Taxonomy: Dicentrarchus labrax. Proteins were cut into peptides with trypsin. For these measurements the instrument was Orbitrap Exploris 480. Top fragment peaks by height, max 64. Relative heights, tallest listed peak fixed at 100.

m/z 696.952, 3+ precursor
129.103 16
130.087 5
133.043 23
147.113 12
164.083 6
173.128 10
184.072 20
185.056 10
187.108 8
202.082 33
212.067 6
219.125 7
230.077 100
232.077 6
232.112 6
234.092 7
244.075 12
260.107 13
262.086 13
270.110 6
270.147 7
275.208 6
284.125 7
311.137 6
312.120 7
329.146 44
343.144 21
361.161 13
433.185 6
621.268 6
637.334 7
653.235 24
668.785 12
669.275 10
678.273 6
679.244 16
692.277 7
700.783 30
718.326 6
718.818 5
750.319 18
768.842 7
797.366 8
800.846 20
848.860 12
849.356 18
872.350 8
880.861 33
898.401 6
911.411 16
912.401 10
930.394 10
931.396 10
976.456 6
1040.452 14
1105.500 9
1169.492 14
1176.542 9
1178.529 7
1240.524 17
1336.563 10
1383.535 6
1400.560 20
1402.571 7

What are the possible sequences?
NDVC(+57.02)TVC(+57.02)AEENC(+57.02)SM(+15.99)QKK [99%]

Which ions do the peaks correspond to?
147.113: y1 +K
275.208: y2 +K
637.334: y5 +SM(+15.99)Q
797.366: y6 +C(+57.02)
911.411: y7 +N
1040.452: y8 +E
1169.492: y9 +E
1240.524: y10 +A
1400.560: y11 +C(+57.02)
700.783: y11++
750.319: y12++ +V
800.846: y13++ +T
880.861: y14++ +C(+57.02)
930.394: y15++ +V
230.077: b2 +ND
329.146: b3 +V
129.103: y1-H2O
130.087: y1-NH3
976.456: y8-CH4SO
1105.500: y9-CH4SO
1336.563: y11-CH4SO
1383.535: y11-NH3
668.785: y11-CH4SO++
692.277: y11-NH3++
768.842: y13-CH4SO++
848.860: y14-CH4SO++
872.350: y14-NH3++
212.067: b2-H2O
311.137: b3-H2O
312.120: b3-NH3
202.082: a2
232.077: int(C(+57.02)A)
232.112: int(VC(+57.02)-CO)
234.092: int(C(+57.02)T-CO)
244.075: int(C(+57.02)T-H2O)
260.107: int(VC(+57.02))
262.086: int(C(+57.02)T)
133.043: imm(C(cam))
849.356: y14-CH4SO++ 13C

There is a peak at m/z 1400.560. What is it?
At m/z 1400.560: y11, corresponding to the last 11 residues (CAEENCSMQKK), charge 1+.

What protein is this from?
NTR domain-containing protein (A0A8C4F0G1), residues 306 to 322.

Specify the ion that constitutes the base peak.
The peak at m/z 230.077 is assigned to b2, which represents the first 2 residues (ND), charge 1+.

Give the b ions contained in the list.
b2 and b3.